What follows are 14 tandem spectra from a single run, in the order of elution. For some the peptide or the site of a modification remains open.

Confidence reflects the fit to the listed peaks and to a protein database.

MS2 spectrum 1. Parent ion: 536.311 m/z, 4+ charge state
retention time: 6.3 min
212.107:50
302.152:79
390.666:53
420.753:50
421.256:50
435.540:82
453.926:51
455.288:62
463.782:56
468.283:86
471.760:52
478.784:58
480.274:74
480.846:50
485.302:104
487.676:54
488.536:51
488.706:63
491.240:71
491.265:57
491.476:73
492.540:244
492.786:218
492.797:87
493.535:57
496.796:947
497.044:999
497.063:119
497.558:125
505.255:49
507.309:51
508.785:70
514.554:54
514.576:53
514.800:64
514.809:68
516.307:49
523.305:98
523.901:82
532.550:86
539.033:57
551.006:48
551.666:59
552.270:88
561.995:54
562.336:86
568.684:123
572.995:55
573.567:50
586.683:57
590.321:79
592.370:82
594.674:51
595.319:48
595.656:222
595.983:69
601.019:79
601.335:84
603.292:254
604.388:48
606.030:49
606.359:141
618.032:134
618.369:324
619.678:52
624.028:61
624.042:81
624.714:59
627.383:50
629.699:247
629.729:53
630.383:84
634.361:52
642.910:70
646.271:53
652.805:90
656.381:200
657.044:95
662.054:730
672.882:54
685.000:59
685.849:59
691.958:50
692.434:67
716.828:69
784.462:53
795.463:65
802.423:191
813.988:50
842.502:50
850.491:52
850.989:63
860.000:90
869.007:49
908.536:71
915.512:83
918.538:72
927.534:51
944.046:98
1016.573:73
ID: SAPAVQTKSKKTLAKPNMKN
Match confidence: strong
Monoisotopic mass: 2141.1991 Da
Matched intensity: 23%
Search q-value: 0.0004
Protein match: Trifunctional enzyme subunit beta, mitochondrial (Hadhb, Q99JY0)
Residues whose order the peaks leave open: Q6-K8, S9-K11, A14-K15, P16-N20
Annotated peaks: 302.152 y5++ | 453.926 y12+++ | 491.265 b10-NH3++ | 508.785 y9++ | 514.554 y19++++ | 514.800 y19++++ isotope | 514.809 y19++++ isotope | 572.995 y15+++ | 603.292 y5 | 606.030 y16+++ | 629.699 y17+++ | 662.054 y18+++ | 802.423 y7 | 850.491 y15-NH3++ | 850.989 y15-NH3++ isotope | 908.536 y16++ | 915.512 y8 | 944.046 y17++ | 1016.573 y9

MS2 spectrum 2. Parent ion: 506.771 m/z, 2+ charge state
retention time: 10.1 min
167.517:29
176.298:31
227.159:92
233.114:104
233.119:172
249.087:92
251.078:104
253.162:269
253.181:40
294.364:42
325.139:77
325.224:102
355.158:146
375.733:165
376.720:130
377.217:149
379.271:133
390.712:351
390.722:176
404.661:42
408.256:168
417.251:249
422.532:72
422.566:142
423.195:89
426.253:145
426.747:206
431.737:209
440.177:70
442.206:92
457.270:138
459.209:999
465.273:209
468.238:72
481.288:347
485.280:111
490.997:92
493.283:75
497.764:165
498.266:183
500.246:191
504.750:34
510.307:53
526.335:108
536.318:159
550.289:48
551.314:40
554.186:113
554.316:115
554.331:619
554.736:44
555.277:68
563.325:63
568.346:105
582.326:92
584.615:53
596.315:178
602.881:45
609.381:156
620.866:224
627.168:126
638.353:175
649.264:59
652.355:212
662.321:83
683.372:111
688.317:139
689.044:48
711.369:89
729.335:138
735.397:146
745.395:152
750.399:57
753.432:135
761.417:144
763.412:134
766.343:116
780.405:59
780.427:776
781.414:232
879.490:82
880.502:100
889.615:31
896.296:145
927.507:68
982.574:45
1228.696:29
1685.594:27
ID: PKVTQPEVD
Match confidence: strong
Monoisotopic mass: 1011.5237 Da
Matched intensity: 29%
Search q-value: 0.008
Protein match: Carboxylesterase 3A (Ces3a, Q63880)
Residues whose order the peaks leave open: P1-V3, T4-Q5, P6-E7
Annotated peaks: 233.114 y2 | 325.224 b3 | 431.737 b8-NH3++ | 459.209 y4 | 497.764 p-H2O++ | 498.266 p-H2O++ isotope | 526.335 a5 | 536.318 b5-H2O | 554.331 b5 | 688.317 y6 | 780.427 b7 | 879.490 b8

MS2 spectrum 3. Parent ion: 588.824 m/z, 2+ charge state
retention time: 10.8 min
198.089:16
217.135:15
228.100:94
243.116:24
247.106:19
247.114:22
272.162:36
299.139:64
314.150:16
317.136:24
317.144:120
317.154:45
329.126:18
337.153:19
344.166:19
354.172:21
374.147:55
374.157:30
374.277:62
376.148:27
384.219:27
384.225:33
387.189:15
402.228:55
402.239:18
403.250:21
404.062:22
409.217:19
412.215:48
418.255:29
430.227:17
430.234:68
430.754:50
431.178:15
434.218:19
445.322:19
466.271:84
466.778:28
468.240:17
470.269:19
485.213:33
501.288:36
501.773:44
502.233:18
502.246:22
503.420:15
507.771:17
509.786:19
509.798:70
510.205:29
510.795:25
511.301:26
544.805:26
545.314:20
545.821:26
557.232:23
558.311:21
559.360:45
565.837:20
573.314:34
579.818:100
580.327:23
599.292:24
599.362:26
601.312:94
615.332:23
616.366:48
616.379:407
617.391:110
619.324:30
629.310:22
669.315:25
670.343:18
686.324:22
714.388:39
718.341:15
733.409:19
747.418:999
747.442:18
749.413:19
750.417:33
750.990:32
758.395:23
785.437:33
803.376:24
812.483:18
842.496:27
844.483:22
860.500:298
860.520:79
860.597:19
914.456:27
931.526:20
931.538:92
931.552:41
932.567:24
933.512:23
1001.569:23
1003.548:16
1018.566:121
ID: SASAIMGNAKVK
Match confidence: very strong
Monoisotopic mass: 1175.6332 Da
Matched intensity: 57%
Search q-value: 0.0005
Residues whose order the peaks leave open: K10-K12
Annotated peaks: 228.100 b3-H2O | 272.162 internal SAI | 299.139 b4-H2O | 317.144 b4 | 374.147 internal MGNA | 374.277 y3 | 412.215 b5-H2O | 430.227 b5 | 430.754 y8++ | 445.322 y4 | 466.271 y9++ | 509.786 y10++ | 545.314 y11++ | 545.821 y11++ isotope | 559.360 y5 | 579.818 p-H2O++ | 599.362 y6-NH3 | 616.379 y6 | 747.418 y7 | 803.376 b9 | 860.500 y8 | 914.456 b10-NH3 | 931.538 y9 | 1018.566 y10

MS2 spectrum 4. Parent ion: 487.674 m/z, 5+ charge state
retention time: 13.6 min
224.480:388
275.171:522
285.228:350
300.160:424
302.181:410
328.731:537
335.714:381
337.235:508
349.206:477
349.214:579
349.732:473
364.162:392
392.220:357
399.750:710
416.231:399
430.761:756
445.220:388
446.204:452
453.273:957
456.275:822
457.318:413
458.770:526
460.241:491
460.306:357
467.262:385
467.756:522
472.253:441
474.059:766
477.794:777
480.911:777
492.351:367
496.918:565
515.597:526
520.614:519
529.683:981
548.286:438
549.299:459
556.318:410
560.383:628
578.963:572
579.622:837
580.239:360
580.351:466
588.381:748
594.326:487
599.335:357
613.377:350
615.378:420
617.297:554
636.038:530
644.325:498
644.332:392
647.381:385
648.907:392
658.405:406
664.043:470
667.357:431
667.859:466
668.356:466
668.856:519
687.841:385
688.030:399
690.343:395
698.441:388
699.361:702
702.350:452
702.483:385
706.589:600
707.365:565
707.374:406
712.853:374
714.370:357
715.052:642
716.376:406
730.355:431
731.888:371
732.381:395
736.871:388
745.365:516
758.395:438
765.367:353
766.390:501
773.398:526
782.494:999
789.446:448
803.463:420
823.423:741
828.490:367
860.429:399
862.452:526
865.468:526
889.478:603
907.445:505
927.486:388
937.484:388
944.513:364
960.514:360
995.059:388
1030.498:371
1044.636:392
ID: KIKAFLSSPEHVNRPINGNGKQ
Match confidence: strong
Monoisotopic mass: 2433.3241 Da
Matched intensity: 13%
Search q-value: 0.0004
Residues whose order the peaks leave open: K1-F5, L6-S8, H11-V12, N13-I16, N17-G18, N19-G20, K21-Q22
Annotated peaks: 275.171 y2 | 477.794 b9-H2O++ | 520.614 y14+++ | 549.299 y10++ | 588.381 b5 | 617.297 y6 | 667.357 y12++ | 667.859 y12++ isotope | 668.356 y12++ 2nd isotope | 668.856 y12++ 3rd isotope | 731.888 y13++ | 995.059 b18++

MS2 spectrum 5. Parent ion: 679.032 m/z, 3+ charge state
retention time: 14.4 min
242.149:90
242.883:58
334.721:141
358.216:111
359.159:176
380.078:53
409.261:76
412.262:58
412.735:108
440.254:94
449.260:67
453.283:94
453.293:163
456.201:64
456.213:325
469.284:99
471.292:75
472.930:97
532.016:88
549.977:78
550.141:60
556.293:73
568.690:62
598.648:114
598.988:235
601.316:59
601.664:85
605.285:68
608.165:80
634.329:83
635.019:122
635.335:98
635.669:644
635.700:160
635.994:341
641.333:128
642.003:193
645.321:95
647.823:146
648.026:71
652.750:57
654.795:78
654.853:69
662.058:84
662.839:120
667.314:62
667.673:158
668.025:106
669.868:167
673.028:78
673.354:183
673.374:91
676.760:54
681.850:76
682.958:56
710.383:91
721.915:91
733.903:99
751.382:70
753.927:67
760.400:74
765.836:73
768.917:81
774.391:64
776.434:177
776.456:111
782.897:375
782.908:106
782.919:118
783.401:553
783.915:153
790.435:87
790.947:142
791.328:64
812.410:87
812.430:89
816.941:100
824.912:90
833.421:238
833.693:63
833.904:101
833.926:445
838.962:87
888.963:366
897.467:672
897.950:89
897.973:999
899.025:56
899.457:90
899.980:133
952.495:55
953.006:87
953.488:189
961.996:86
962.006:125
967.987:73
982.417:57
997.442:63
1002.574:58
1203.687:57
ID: IQKTPQIQVYSRHPPEN
Match confidence: strong
Monoisotopic mass: 2034.0647 Da
Matched intensity: 42%
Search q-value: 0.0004
Protein match: Beta-2-microglobulin (B2m, P01887)
Residues whose order the peaks leave open: P5-Q8, V9-R12, P15-N17
Annotated peaks: 242.149 b2 | 359.159 y3 | 440.254 internal TPQI | 453.283 b4-H2O | 456.213 y4 | 469.284 b8++ | 471.292 b4 | 598.648 y15+++ | 605.285 y10-NH3++ | 635.335 b11-NH3++ | 641.333 y16+++ | 673.028 p-H2O+++ | 673.354 p-NH3+++ | 721.915 b12++ | 774.391 y13-NH3++ | 782.897 y13++ | 783.401 y13++ isotope | 790.435 b13++ | 824.912 y14-NH3++ | 833.421 y14++ | 833.926 y14++ isotope | 838.962 b14++ | 888.963 y15-NH3++ | 897.467 y15++ | 897.973 y15++ isotope | 952.495 y16-H2O++

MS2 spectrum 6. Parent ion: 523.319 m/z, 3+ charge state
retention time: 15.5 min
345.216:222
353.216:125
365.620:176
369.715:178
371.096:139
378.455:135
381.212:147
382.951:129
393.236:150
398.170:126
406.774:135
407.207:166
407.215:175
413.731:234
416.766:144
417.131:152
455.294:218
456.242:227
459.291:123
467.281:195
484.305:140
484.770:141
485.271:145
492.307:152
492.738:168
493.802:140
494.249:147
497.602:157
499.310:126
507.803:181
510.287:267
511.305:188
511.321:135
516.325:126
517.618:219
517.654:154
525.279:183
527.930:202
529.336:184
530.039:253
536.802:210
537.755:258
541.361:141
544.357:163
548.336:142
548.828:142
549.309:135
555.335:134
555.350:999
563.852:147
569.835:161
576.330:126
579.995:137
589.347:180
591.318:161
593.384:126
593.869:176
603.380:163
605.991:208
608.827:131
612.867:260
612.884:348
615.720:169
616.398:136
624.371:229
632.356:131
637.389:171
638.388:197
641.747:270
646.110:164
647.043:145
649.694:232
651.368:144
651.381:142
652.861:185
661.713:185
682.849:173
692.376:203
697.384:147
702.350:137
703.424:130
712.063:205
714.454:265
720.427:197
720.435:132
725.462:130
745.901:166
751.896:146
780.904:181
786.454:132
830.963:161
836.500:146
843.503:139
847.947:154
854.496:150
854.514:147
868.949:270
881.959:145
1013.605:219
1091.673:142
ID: KTKDIKEGIPLPTK
Match confidence: strong
Monoisotopic mass: 1566.9345 Da
Matched intensity: 17%
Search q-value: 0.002
Protein match: Large ribosomal subunit protein uL11m (Mrpl11, Q9CQF0)
Residues whose order the peaks leave open: T2-D4, I5-K6, G8-I9, P10-L11, P12-K14
Annotated peaks: 345.216 y3 | 413.731 b7-NH3++ | 456.242 b4-NH3 | 548.336 y10++ | 555.350 y5 | 714.454 b6 | 720.427 y13++ | 725.462 y7 | 836.500 y8-H2O | 843.503 b7 | 854.496 y8 | 1013.605 b9

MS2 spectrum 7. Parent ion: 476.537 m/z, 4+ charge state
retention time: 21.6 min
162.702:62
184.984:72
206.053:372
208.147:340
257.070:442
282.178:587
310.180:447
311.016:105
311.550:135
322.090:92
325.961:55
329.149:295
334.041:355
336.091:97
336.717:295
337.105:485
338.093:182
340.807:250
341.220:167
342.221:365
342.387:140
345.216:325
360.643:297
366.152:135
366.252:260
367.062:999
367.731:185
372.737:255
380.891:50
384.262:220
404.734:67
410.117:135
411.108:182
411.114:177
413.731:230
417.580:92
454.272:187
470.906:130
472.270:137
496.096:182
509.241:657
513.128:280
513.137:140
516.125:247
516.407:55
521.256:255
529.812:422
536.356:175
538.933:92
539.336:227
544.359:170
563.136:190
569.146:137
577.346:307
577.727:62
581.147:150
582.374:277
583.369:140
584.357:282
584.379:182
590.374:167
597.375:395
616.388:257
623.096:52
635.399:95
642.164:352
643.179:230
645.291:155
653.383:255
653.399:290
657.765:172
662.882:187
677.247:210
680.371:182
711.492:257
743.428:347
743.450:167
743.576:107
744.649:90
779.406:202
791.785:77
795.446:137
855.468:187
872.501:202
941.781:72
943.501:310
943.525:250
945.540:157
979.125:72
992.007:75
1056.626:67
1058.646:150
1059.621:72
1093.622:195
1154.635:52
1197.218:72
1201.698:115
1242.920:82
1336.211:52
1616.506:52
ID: AIKPTAAPPLAEAGAAKGLR
Match confidence: strong
Monoisotopic mass: 1902.1051 Da
Matched intensity: 11%
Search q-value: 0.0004
Protein match: Dihydrolipoyllysine-residue succinyltransferase component of 2-oxoglutarate dehydrogenase complex, mitochondrial (Dlst, Q9D2G2)
Residues whose order the peaks leave open: A1-A7, G14-A15, A16-R20
Annotated peaks: 336.717 y7++ | 417.580 y13+++ | 472.270 y10++ | 544.359 y5 | 577.346 y12++ | 635.399 b7-H2O | 653.399 b7 | 743.450 y8 | 855.468 y9-NH3 | 872.501 y9 | 943.525 y10 | 1056.626 y11

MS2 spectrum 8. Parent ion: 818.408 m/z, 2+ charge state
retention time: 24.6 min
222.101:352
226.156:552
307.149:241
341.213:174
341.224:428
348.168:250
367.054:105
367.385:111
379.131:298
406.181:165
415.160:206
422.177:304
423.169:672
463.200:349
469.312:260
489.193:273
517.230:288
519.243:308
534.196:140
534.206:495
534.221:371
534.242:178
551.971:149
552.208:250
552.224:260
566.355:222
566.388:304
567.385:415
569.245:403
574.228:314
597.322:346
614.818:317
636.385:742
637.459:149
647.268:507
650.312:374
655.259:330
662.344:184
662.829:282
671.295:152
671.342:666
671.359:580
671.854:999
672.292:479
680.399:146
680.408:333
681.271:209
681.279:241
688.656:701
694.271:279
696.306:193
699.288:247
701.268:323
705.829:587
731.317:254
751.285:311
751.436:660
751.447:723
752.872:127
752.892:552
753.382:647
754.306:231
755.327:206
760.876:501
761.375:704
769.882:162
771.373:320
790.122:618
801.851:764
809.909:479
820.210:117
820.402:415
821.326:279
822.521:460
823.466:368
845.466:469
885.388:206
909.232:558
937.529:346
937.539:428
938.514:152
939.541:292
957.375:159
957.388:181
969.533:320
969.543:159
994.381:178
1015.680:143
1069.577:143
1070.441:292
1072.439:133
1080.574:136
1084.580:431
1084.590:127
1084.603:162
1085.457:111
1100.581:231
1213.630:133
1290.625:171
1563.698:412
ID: MYQEFWANPKPKP
Match confidence: very strong
Monoisotopic mass: 1634.7915 Da
Matched intensity: 24%
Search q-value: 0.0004
Protein match: HIG1 domain family member 1A, mitochondrial (Higd1a, Q9JLR9)
Residues whose order the peaks leave open: P11-K12
Annotated peaks: 226.156 y2-H2O | 341.213 y3 | 423.169 b3 | 469.312 y4 | 534.206 b4-H2O | 552.208 b4 | 566.355 y5 | 662.344 y11-H2O++ | 662.829 y11-NH3++ | 671.359 y11++ | 680.408 y6 | 681.271 b5-H2O | 699.288 b5 | 751.447 y7 | 752.892 y12++ | 760.876 b12++ | 761.375 b12++ isotope | 937.529 y8 | 1070.441 b8 | 1084.590 y9 | 1213.630 y10

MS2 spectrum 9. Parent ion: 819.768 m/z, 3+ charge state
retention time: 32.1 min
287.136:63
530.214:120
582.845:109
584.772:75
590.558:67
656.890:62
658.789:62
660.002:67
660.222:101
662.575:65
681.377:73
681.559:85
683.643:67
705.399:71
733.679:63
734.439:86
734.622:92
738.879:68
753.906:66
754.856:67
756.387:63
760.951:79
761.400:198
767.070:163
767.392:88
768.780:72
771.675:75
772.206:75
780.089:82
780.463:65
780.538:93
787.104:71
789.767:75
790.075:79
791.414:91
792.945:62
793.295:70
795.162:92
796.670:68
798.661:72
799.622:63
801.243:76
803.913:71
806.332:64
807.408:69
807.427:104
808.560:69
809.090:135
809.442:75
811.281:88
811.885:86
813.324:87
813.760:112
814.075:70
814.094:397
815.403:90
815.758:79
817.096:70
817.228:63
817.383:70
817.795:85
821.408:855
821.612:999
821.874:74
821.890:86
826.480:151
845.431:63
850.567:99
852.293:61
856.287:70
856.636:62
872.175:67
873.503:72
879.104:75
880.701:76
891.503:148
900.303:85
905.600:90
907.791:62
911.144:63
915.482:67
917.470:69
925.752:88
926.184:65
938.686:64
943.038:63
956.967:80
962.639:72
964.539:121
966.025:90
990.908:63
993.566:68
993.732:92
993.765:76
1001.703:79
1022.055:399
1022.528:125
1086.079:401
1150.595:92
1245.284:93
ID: ASQQDFENALNQVKLLKKDPGN
Match confidence: weak
Annotated peaks: 287.136 b3 | 760.951 y14-NH3++ | 767.070 y20+++ | 806.332 b7 | 813.760 p-H2O+++ | 814.094 p-NH3+++ | 826.480 y15++ | 964.539 y17++ | 1022.055 y18++ | 1086.079 b19++

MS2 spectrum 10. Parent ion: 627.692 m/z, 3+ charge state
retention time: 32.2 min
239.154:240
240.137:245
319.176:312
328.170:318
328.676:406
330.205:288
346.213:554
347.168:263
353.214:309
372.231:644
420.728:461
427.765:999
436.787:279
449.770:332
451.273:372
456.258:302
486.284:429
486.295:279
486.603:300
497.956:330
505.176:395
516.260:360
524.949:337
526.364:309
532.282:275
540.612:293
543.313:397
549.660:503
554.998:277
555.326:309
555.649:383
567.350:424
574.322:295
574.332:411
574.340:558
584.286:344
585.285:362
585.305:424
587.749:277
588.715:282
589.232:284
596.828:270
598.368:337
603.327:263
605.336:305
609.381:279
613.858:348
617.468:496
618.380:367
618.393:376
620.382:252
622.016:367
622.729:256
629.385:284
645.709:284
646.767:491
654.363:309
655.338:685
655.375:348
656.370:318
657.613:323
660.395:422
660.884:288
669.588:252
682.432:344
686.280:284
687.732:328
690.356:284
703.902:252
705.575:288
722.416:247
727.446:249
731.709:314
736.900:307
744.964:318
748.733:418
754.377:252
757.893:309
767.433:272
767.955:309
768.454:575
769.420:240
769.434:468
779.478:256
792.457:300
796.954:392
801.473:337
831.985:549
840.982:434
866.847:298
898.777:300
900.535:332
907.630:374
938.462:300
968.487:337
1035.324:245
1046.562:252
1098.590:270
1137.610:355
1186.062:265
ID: AFQKVVAGVAAALAHKYH
Match confidence: very strong
Monoisotopic mass: 1880.0421 Da
Matched intensity: 19%
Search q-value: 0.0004
Protein match: Beta-globin (Hbb-bs, A8DUK4)
Residues whose order the peaks leave open: A1-F2, V6-A7, A11-L13, H15-H18
Annotated peaks: 319.176 a3 | 328.170 y5++ | 347.168 b3 | 486.284 b10++ | 532.282 y10-NH3++ | 574.332 b5 | 584.286 y4 | 613.858 b13++ | 622.016 p-NH3+++ | 654.363 y13++ | 655.338 y5 | 656.370 b6-NH3 | 703.902 y14++ | 767.955 y15++ | 801.473 b8 | 831.985 y16++ | 900.535 b9 | 1137.610 y11

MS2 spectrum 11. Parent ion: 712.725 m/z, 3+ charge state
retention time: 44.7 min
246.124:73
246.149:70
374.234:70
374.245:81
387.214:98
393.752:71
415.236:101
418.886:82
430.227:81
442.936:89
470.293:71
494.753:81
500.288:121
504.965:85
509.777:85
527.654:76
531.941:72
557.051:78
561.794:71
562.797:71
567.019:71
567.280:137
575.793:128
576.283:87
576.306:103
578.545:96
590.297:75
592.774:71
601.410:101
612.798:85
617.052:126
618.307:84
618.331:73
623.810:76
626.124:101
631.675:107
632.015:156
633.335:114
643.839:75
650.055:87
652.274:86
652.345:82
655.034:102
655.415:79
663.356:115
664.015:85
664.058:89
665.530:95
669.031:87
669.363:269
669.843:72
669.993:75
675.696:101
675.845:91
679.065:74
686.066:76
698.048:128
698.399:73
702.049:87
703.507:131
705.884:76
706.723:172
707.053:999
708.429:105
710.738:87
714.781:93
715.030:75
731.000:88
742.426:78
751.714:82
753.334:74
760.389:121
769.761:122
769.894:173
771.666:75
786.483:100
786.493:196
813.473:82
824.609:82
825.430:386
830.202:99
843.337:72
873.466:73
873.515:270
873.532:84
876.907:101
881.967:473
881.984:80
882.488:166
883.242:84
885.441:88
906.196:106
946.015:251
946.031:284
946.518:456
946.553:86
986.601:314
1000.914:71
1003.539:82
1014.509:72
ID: LSERMKNQYLSWLIKNL
Match confidence: strong
Monoisotopic mass: 2135.1561 Da
Matched intensity: 37%
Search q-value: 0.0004
Protein match: Arylacetamide deacetylase (Aadac, Q99PG0)
Residues whose order the peaks leave open: L1-N7, Q8-Y9, W12-L13, N16-L17
Annotated peaks: 246.149 y2 | 374.245 y3 | 393.752 y6++ | 430.227 b7++ | 470.293 y4-NH3 | 500.288 internal LSWL | 567.280 b9-NH3++ | 575.793 b9++ | 623.810 b10-NH3++ | 675.845 b11++ | 706.723 p-H2O+++ | 707.053 p-NH3+++ | 786.483 y6 | 825.430 b13++ | 873.466 b14-NH3++ | 873.515 y7 | 881.967 b14++ | 946.015 b15++ | 946.518 b15++ isotope | 986.601 y8 | 1003.539 y16-NH3++

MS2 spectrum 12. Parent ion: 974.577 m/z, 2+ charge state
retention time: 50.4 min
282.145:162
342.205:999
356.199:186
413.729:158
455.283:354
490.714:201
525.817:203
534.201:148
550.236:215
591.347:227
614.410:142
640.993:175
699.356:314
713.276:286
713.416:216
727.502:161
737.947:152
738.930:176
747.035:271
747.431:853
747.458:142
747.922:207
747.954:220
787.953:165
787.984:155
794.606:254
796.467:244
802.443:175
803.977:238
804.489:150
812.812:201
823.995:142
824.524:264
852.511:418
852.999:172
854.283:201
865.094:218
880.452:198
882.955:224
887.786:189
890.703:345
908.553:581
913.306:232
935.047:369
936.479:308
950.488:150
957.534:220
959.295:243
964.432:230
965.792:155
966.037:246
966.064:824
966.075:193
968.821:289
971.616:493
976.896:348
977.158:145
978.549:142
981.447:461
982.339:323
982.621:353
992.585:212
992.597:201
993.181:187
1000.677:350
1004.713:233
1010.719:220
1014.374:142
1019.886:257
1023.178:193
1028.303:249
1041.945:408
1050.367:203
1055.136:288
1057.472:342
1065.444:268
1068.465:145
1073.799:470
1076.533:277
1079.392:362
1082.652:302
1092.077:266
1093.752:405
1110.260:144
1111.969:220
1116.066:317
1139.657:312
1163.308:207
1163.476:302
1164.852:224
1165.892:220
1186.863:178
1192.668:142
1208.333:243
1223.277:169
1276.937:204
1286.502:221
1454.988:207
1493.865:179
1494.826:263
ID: [Acetyl]-SLVIPEKFQHILRVLN
Match confidence: strong
Monoisotopic mass: 1947.1306 Da
Matched intensity: 19%
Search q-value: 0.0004
Residues whose order the peaks leave open: S1-V3, P5-K7, Q9-I11, L12-L15
Annotated peaks: 342.205 b3 | 455.283 b4 | 614.410 y5 | 738.930 y12-NH3++ | 747.431 y12++ | 803.977 y13++ | 908.553 b15++ | 966.064 p-NH3++ | 992.597 y8 | 1139.657 y9 | 1493.865 y12

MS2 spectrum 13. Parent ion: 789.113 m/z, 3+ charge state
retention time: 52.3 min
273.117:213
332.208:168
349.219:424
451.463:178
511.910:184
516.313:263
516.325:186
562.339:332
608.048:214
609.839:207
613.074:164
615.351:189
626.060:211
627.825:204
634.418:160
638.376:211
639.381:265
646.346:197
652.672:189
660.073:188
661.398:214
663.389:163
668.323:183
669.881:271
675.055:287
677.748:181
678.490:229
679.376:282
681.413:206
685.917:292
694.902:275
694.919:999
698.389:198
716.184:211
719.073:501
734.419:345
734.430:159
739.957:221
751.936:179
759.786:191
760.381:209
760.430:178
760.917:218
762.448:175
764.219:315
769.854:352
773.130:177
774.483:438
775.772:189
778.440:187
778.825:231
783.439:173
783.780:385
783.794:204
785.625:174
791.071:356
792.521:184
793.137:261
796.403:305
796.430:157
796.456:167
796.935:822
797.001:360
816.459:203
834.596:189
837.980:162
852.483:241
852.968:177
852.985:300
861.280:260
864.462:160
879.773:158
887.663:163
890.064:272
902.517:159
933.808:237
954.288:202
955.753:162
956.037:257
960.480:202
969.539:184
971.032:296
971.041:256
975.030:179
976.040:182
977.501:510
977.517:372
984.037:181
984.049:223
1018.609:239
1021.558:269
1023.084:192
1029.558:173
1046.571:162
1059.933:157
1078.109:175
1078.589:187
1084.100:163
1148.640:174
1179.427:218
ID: PLITHVLPFEKINEAFDLLR
Match confidence: very strong
Monoisotopic mass: 2364.3206 Da
Matched intensity: 29%
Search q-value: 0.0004
Protein match: Alcohol dehydrogenase 1 (Adh1, P00329)
Residues whose order the peaks leave open: P1-L2, P8-F9, D17-R20
Annotated peaks: 516.313 y4 | 562.339 b5 | 609.839 y10++ | 615.351 internal PFEKI | 638.376 b11++ | 646.346 y5-NH3 | 661.398 b6 | 663.389 y5 | 685.917 b12-H2O++ | 694.919 b12++ | 734.419 y6 | 751.936 b13++ | 774.483 b7 | 783.439 p-NH3+++ | 783.780 p-NH3+++ isotope | 796.430 y13++ | 816.459 b14++ | 852.968 y14++ | 902.517 y15++ | 960.480 y8-NH3 | 971.032 y16++ | 977.501 y8 | 1018.609 b9 | 1021.558 y17++ | 1078.109 y18++

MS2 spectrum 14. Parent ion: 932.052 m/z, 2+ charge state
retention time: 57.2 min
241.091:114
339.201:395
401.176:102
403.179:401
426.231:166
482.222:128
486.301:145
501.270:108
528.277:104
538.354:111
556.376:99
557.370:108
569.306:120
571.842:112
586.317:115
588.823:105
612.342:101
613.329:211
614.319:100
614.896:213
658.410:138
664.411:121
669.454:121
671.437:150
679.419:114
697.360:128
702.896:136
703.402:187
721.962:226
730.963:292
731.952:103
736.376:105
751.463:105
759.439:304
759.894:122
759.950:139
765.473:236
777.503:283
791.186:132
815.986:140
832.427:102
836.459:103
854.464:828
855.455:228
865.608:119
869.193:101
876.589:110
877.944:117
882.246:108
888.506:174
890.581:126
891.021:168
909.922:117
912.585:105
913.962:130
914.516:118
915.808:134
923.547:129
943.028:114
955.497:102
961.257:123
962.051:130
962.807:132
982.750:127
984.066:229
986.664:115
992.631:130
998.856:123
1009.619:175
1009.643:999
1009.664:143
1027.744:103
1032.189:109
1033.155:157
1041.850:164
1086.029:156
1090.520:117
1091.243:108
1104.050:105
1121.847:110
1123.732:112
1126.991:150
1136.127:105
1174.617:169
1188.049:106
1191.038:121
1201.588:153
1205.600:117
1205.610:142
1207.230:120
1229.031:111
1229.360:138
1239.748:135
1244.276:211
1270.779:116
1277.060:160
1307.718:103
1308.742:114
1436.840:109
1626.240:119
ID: [Acetyl]-SSVSPIQIPSRLPLLLT
Match confidence: very strong
Monoisotopic mass: 1862.0877 Da
Matched intensity: 36%
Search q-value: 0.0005
Protein match: Lon protease homolog 2, peroxisomal (Lonp2, Q9DBN5)
Residues whose order the peaks leave open: S1-S4, P5-I6, Q7-I8, S10-R11, L16-T17
Annotated peaks: 339.201 internal PIQ | 403.179 b4 | 482.222 b5-H2O | 538.354 y5-H2O | 556.376 y5 | 588.823 b11-H2O++ | 613.329 b6 | 664.411 internal PSRLPL | 669.454 y6 | 702.896 b13++ | 703.402 b13++ isotope | 721.962 y13-H2O++ | 730.963 y13++ | 759.439 b14++ | 765.473 y14-H2O++ | 815.986 b15++ | 836.459 b8-H2O | 854.464 b8 | 912.585 y8 | 923.547 p-NH3++ | 992.631 y9-NH3 | 1009.643 y9 | 1307.718 b12

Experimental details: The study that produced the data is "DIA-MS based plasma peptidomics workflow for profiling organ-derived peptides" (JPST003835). The biological material was derived from Mus musculus. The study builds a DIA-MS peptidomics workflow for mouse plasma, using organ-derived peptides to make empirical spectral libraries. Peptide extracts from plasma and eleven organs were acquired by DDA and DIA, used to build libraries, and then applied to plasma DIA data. These peptides were analyzed without prior protease digestion. Which instrument? timsTOF HT.